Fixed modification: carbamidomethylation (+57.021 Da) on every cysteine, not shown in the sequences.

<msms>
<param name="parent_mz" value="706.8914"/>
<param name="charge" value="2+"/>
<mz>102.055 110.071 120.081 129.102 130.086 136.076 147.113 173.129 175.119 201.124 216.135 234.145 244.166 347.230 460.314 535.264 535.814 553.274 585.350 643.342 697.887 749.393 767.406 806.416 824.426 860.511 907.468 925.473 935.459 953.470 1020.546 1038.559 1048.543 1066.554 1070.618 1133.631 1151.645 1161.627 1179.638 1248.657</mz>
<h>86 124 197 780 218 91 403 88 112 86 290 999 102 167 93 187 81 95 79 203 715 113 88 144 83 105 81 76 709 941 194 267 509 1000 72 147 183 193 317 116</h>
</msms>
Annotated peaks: none
What it could be: not identified

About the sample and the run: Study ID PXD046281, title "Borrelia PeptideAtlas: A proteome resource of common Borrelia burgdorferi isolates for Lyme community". Biological source: Borreliella burgdorferi. Recorded for this sample: run type: fraction series; strain: B31-5A4; extract: total proteome, high pH reversed-phase fractionation; fraction: fraction 1.